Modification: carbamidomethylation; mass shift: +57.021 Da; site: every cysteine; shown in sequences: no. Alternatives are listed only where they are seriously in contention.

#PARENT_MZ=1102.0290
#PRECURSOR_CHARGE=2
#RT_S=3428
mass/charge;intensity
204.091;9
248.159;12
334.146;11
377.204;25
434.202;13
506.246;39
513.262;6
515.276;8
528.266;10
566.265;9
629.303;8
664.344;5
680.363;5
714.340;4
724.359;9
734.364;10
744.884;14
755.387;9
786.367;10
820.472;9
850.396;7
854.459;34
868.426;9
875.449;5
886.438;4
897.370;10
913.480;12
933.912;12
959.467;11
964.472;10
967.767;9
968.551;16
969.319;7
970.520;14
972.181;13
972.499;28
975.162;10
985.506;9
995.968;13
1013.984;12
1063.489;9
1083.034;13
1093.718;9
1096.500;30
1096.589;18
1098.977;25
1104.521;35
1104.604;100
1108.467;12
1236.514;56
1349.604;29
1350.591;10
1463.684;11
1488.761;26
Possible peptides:
1) IVNGEDLLLEDEEEVEETK 99%
PTMs: none | Formula: C93H151N21O40 | Calculated monoisotopic mass: 2202.0427 Da | Matched intensity: 29% | Backbone bonds with an ion: 9 of 18 | Residues the ladder does not order: I1-V2, N3-E5, D6-L8, D11-E13, E14-V15, T18-K19
Fragment assignments: y10 at 1236.514 | y4 at 506.246 | b8 at 854.459 | y11 at 1349.604 | y3 at 377.204 | b10 at 1096.589 | y17^2 at 995.968 | y2 at 248.159 | y6 at 734.364 | b7-NH3 at 724.359 | b5 at 513.262

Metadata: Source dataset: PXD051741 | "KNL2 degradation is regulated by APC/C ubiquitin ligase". The sample was taken from Arabidopsis thaliana. Experimental condition: extract: IgG bead affinity purification, in-gel tryptic digest. Digestion was done with trypsin. The experiment used maXis as its mass spectrometer.